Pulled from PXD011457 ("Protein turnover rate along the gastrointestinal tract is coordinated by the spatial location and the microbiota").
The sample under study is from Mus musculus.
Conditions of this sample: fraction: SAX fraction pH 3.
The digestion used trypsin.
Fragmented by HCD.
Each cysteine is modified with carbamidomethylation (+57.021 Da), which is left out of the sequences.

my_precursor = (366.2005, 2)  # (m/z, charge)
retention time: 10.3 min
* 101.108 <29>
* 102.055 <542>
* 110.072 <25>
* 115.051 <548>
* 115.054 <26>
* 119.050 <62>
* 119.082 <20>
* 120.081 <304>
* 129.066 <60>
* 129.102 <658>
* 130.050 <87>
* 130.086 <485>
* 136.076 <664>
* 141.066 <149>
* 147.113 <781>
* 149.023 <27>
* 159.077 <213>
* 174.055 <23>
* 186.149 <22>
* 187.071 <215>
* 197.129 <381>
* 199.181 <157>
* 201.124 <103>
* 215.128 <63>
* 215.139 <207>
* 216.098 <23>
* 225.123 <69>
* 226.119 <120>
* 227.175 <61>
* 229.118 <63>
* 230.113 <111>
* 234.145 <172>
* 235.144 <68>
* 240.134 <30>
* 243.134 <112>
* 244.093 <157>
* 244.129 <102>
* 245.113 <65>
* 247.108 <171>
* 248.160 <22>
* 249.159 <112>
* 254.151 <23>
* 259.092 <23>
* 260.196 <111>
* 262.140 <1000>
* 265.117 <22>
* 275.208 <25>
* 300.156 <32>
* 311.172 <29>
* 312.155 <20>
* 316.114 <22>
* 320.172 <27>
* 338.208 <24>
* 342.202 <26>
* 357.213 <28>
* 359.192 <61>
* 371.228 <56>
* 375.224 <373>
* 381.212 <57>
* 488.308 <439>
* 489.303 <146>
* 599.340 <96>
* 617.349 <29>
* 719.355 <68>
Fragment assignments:
147.113  y1
262.140  y2
375.224  y3
488.308  y4
617.349  y5
115.051  b2
244.093  b3
129.102  y1-H2O
130.086  y1-NH3
244.129  y2-H2O
245.113  y2-NH3
357.213  y3-H2O
599.340  y5-H2O
216.098  a3
159.077  GE-CO internal
187.071  GE internal
199.181  LL-CO internal
201.124  LD-CO internal
215.139  EL-CO internal
225.123  EL-H2O internal
227.175  LL internal
229.118  LD internal
243.134  EL internal
300.156  GEL internal
342.202  LLD internal
101.108  immonium K
102.055  immonium E
Proposed peptides:
1. GGELLDK (0.95)
Modifications: none
Calculated monoisotopic mass: 730.3861 Da
Precursor error: +0.4 ppm
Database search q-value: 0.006